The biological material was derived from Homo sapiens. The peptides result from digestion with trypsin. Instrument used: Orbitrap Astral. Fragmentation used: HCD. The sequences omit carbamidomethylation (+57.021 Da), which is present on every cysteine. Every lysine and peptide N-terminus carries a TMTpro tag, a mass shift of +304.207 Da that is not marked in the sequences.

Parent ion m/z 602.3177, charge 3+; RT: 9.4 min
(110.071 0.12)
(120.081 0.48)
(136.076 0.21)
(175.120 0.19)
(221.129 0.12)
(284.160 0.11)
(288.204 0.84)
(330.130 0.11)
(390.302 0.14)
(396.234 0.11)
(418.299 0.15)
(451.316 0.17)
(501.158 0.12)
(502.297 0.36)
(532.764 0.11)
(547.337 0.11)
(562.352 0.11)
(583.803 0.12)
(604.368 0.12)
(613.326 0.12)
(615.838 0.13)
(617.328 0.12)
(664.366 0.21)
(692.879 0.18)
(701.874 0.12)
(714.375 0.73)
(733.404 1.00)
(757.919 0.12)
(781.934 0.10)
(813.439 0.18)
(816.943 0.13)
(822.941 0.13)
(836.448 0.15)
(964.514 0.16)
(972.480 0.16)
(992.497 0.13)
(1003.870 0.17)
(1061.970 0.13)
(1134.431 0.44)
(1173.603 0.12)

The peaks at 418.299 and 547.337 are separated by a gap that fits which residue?
The peaks are 129.038 apart, matching glutamate (E) with residue mass 129.043.

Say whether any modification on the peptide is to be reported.
No, nothing to report.

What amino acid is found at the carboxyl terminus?
Arginine [R].

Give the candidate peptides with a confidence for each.
IEGEMQVPDVDIR
Assignment confidence: confident, 99%

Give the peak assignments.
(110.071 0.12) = ?
(120.081 0.48) = ?
(136.076 0.21) = ?
(175.120 0.19) = y1
(221.129 0.12) = ?
(284.160 0.11) = ?
(288.204 0.84) = y2
(330.130 0.11) = DVD internal
(390.302 0.14) = a1
(396.234 0.11) = ?
(418.299 0.15) = b1
(451.316 0.17) = ?
(501.158 0.12) = ?
(502.297 0.36) = y4
(532.764 0.11) = ?
(547.337 0.11) = b2
(562.352 0.11) = ?
(583.803 0.12) = ?
(604.368 0.12) = b3
(613.326 0.12) = ?
(615.838 0.13) = ?
(617.328 0.12) = y5
(664.366 0.21) = ?
(692.879 0.18) = ?
(701.874 0.12) = ?
(714.375 0.73) = y6
(733.404 1.00) = b4
(757.919 0.12) = ?
(781.934 0.10) = ?
(813.439 0.18) = y7
(816.943 0.13) = ?
(822.941 0.13) = ?
(836.448 0.15) = ?
(964.514 0.16) = a6
(972.480 0.16) = ?
(992.497 0.13) = b6
(1003.870 0.17) = ?
(1061.970 0.13) = ?
(1134.431 0.44) = ?
(1173.603 0.12) = ?

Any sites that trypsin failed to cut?
Missed sites: 0.

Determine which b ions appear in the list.
b1, b2, b3, b4 and b6.

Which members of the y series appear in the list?
y1, y2, y4, y5, y6 and y7.